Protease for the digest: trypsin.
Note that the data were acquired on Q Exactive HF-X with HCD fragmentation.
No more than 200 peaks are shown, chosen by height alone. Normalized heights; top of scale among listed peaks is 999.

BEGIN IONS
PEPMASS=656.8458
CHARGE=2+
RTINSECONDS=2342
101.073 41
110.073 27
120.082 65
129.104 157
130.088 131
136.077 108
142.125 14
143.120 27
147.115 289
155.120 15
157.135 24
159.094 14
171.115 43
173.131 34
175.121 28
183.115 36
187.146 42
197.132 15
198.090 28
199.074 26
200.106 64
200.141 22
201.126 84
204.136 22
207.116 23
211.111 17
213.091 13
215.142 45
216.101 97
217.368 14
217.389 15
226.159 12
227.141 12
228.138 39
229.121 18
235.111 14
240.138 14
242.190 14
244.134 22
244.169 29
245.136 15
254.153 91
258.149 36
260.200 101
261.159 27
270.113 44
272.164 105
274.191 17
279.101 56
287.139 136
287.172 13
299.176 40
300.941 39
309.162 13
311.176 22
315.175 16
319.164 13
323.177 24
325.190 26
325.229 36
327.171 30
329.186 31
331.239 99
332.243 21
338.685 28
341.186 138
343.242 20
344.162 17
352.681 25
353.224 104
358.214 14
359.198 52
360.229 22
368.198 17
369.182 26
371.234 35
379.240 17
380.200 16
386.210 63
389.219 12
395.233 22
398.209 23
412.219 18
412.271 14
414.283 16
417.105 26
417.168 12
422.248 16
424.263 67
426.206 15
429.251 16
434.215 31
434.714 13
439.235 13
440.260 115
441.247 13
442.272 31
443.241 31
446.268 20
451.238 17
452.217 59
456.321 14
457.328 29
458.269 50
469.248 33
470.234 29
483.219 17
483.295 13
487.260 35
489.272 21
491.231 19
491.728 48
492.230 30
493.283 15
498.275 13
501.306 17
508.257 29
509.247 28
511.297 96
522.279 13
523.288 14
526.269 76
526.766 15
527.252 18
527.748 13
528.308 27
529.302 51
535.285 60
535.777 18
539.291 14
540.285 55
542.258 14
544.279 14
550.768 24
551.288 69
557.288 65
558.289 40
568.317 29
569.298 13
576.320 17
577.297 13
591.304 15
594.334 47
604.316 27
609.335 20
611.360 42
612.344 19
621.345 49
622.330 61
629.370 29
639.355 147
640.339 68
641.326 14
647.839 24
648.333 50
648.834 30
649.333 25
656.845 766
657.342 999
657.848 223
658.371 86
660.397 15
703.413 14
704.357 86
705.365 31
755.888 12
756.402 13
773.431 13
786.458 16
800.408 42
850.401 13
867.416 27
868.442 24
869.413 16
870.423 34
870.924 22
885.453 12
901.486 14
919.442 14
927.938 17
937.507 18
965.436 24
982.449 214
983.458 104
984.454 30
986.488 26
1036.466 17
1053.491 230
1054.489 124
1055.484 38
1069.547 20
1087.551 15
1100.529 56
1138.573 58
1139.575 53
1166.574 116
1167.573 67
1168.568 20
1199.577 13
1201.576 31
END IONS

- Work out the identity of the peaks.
  147.115 -> y1, 260.200 -> y2, 331.239 -> y3, 446.268 -> y4, 609.335 -> y5, 756.402 -> y6, 1069.547 -> y9, 443.241 -> b4, 557.288 -> b5, 704.357 -> b6, 352.681 -> b6²⁺, 867.416 -> b7, 434.215 -> b7²⁺, 982.449 -> b8, 491.728 -> b8²⁺, 1053.491 -> b9, 527.252 -> b9²⁺, 1166.574 -> b10, 129.104 -> y1-H2O, 130.088 -> y1-NH3, 242.190 -> y2-H2O, 526.269 -> y9-H2O²⁺, 1138.573 -> y10-H2O, 850.401 -> b7-NH3, 483.219 -> b8-NH3²⁺, 1036.466 -> b9-NH3, 647.839 -> parent-H2O²⁺, 648.333 -> parent-NH3²⁺, 656.845 -> parent²⁺, 287.139 -> int. SAQ, 101.073 -> immonium Q, 120.082 -> immonium F, 136.077 -> immonium Y, 332.243 -> y3 iso1, 434.714 -> b7²⁺ iso1, 492.230 -> b8²⁺ iso1, 526.766 -> y9-H2O²⁺ iso1, 558.289 -> b5 iso1, 648.834 -> parent-NH3²⁺ iso1, 649.333 -> parent-NH3²⁺ iso2, 657.342 -> parent²⁺ iso1, 657.848 -> parent²⁺ iso2, 705.365 -> b6 iso1, 983.458 -> b8 iso1, 984.454 -> b8 iso2, 1054.489 -> b9 iso1, 1055.484 -> b9 iso2, 1139.575 -> y10-H2O iso1, 1167.573 -> b10 iso1, 1168.568 -> b10 iso2

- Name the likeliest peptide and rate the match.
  {"RSAQNFYDAIK": 0.99}

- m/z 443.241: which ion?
  m/z 443.241 is labelled b4, which refers to the first 4 residues (RSAQ), charge 1+.

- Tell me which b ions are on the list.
  b4, b5, b6, b7, b8, b9 and b10.

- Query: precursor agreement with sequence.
  Theoretical m/z 656.8359; mass error +15.1 ppm.

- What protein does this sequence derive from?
  D-alanine--D-alanine ligase (ddl, A0AB35G139, Leuconostoc gelidum), residues 22 to 32 (other genes whose proteins hold it: 1).